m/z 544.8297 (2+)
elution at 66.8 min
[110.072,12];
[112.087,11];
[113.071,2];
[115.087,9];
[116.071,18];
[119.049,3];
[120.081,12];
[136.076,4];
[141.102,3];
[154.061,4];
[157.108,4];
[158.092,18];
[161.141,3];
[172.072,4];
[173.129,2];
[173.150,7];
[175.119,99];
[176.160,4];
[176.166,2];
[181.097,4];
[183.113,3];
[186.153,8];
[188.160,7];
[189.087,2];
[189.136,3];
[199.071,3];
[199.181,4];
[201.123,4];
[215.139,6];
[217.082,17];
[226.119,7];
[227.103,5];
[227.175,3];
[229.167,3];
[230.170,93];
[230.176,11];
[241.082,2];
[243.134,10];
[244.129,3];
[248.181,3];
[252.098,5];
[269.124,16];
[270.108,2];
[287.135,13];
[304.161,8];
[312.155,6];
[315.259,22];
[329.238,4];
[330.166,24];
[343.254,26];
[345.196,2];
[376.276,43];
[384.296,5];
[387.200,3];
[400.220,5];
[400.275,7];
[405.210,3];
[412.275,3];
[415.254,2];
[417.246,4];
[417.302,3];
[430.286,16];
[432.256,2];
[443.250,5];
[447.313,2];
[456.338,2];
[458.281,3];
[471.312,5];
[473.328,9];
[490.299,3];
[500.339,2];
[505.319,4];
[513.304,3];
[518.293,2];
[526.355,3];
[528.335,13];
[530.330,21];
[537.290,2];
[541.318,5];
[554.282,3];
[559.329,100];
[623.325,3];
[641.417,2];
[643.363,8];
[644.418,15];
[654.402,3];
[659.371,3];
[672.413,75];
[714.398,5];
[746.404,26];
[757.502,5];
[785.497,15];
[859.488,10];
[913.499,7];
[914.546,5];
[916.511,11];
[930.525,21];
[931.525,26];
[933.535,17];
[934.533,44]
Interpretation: [TMT6plex]-ISELLER, 50% or [TMT6plex]-ISELIER, 35% or [TMT6plex]-LSEIIER, 10%
Peaks accounted for for the leading candidate:
b3 559.329
y1 175.119
whole tag 230.170
b4 672.413
b1 343.254
y6 746.404
SEL internal 330.166
a1 315.259
y4 530.330
y1-17 158.092
SE internal 217.082
b2 430.286
a4 644.418
b5 785.497
y2-17 287.135
imm R-17 112.087
EL internal 243.134
y2 304.161
EL-28 internal 215.139
SEL-18 internal 312.155
b3-18 541.318
y3-17 400.220
b6 914.546
a5 757.502
SELL internal 443.250
y3 417.246
LL-28 internal 199.181
y1-18 157.108
LL internal 227.175
SE-18 internal 199.071
b4-18 654.402
y5 659.371
b2-18 412.275
y4-17 513.304
SE-28 internal 189.087

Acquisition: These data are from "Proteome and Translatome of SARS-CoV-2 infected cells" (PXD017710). Origin (species): Homo sapiens. Sample details: run type: fraction series; material: cells; fraction: 3. Proteolysis was carried out with trypsin. Recorded with HCD fragmentation (instrument: Q Exactive HF).